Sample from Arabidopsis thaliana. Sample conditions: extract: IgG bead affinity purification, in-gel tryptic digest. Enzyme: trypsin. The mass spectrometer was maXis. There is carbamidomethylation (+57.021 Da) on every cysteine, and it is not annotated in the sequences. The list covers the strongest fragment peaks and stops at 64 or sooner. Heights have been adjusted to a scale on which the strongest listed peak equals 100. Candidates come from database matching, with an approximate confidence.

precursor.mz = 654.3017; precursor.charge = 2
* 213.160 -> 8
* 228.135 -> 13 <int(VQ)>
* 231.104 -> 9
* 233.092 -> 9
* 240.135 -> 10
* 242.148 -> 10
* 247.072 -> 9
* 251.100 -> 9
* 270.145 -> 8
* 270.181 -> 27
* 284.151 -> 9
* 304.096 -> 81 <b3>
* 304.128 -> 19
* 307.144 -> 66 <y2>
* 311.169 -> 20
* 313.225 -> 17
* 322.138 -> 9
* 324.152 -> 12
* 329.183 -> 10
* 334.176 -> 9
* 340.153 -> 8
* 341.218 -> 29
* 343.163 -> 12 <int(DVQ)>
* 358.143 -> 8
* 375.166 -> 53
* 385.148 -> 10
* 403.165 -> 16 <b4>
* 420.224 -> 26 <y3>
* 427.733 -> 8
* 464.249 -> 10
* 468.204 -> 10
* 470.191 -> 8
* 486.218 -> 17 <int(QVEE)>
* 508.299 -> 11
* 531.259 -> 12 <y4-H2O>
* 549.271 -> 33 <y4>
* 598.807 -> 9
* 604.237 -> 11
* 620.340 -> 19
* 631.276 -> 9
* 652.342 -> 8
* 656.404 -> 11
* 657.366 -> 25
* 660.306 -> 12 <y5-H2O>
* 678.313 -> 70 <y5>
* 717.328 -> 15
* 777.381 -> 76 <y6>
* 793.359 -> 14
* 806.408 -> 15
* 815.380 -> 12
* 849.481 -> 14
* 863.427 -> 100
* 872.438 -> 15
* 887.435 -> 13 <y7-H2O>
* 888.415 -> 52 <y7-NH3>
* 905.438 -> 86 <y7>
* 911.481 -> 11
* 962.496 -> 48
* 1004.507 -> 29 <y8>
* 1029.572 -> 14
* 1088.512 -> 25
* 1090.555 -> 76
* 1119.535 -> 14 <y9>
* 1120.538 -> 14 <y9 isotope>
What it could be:
#1 GMDVQVEELCK | 0.99
Modified residues: only the fixed ones | Calculated monoisotopic mass: 1306.5897 Da | Explained intensity: 44% | Bond coverage: 8 of 10